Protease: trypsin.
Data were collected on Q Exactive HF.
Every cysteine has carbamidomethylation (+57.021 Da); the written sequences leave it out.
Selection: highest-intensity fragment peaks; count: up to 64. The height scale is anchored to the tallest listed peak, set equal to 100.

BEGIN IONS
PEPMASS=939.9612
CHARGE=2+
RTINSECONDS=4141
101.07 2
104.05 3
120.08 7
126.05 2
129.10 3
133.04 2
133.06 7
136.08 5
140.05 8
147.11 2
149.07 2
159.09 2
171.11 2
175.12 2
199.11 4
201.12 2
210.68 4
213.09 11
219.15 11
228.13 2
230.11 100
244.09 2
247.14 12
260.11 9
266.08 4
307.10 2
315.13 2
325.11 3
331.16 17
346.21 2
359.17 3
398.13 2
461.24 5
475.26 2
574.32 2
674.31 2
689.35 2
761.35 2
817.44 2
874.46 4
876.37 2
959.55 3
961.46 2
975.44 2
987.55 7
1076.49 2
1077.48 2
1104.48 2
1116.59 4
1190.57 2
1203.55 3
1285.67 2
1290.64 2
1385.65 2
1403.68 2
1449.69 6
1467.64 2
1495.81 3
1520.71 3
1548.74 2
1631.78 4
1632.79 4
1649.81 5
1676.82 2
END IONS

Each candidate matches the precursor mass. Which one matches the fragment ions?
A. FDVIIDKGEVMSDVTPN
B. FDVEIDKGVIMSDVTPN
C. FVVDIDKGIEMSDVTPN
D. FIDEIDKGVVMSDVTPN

Final answer: C, FVVDIDKGIEMSDVTPN. Matched b and y fragment ions: 8 for A, 7 for B, 16 for C and 8 for D.

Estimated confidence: 0.99
Labelled peaks:
133.06	y1
230.11	y2
331.16	y3
1190.57	y11
247.14	b2
346.21	b3
461.24	b4
574.32	b5
689.35	b6
817.44	b7
874.46	b8
987.55	b9
1116.59	b10
1449.69	b13
1548.74	b14
1649.81	b15
213.09	y2-NH3
1631.78	b15-H2O
219.15	a2
959.55	a9
171.11	int(GI)
199.11	int(TP)
201.12	int(VT)
104.05	imm(M)
120.08	imm(F)
1632.79	b15-H2O isotope